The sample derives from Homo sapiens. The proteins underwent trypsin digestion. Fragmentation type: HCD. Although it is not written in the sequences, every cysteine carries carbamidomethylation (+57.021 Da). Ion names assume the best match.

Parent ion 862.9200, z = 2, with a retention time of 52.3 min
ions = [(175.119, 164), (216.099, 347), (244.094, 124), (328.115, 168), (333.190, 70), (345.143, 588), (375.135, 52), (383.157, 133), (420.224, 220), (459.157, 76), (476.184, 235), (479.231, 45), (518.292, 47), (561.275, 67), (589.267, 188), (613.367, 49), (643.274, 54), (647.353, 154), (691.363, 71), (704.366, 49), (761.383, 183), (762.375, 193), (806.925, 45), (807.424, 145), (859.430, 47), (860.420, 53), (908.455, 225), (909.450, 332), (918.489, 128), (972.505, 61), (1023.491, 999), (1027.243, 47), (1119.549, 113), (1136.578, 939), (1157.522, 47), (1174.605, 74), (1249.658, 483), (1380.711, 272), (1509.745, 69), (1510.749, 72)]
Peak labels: y1 at 175.119, b2 at 216.099, int(NE) at 244.094, b3-NH3 at 328.115, y3 at 333.190, b3 at 345.143, int(NEM) at 375.135, y4 at 420.224, b4-NH3 at 459.157, b4 at 476.184, a5 at 561.275, b5 at 589.267, y6 at 647.353, y7 at 762.375, y8 at 909.450, y9 at 1023.491, y10-NH3 at 1119.549, y10 at 1136.578, y11 at 1249.658, y12 at 1380.711, y13 at 1509.745, y13+i at 1510.749
Top candidate: TNEMLLNFN(deam)NLSSAR (confidence 0.95)
Theoretical neutral mass: 1723.8199 Da | Mass error: +3.2 ppm | Intensity explained: 80% | Backbone bonds with an ion: 11 of 14 | Observed mass: 1723.825 Da | Stretches of unproven order: T1-N2, N10-L11, S13-A14